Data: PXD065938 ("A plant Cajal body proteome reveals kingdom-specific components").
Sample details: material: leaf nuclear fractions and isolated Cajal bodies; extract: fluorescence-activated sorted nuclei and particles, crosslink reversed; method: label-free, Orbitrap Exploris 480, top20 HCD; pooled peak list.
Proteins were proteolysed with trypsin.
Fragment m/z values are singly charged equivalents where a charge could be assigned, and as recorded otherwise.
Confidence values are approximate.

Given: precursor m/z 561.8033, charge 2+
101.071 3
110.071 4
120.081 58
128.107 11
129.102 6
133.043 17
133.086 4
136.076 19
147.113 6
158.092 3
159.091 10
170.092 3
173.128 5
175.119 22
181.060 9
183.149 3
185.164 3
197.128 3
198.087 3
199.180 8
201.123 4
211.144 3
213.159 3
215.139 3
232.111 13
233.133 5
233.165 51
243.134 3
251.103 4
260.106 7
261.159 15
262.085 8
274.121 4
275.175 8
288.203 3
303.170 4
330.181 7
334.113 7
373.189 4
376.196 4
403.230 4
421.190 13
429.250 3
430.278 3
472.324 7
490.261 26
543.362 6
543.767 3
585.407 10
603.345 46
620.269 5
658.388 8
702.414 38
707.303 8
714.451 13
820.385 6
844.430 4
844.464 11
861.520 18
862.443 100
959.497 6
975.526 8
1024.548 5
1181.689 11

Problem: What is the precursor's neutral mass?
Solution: 1121.592 Da, where the mass equals 2 times (m/z − 1.00728).

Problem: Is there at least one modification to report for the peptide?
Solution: Yes, the following: carbamidomethylation on C3.

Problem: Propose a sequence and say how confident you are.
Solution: FLC[Carbamidomethyl]VLSLDR, probability 0.99

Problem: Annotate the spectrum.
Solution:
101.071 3 ?
110.071 4 ?
120.081 58 F immonium
128.107 11 ?
129.102 6 ?
133.043 17 C(cam) immonium
133.086 4 ?
136.076 19 ?
147.113 6 ?
158.092 3 y1-NH3
159.091 10 ?
170.092 3 ?
173.128 5 int LS-CO
175.119 22 y1
181.060 9 ?
183.149 3 ?
185.164 3 int VL-CO
197.128 3 ?
198.087 3 ?
199.180 8 ?
201.123 4 int LS
211.144 3 ?
213.159 3 int VL
215.139 3 ?
232.111 13 int C[Carbamidomethyl]V-CO
233.133 5 ?
233.165 51 a2
243.134 3 ?
251.103 4 ?
260.106 7 int C[Carbamidomethyl]V
261.159 15 b2
262.085 8 ?
274.121 4 int LC[Carbamidomethyl]
275.175 8 ?
288.203 3 ?
303.170 4 ?
330.181 7 ?
334.113 7 ?
373.189 4 int LC[Carbamidomethyl]V
376.196 4 ?
403.230 4 y3
421.190 13 b3
429.250 3 ?
430.278 3 ?
472.324 7 ?
490.261 26 y4
543.362 6 ?
543.767 3 ?
585.407 10 ?
603.345 46 y5
620.269 5 ?
658.388 8 ?
702.414 38 y6
707.303 8 ?
714.451 13 ?
820.385 6 ?
844.430 4 y7-H2O
844.464 11 ?
861.520 18 ?
862.443 100 y7
959.497 6 ?
975.526 8 y8
1024.548 5 ?
1181.689 11 ?

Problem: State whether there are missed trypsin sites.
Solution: None present.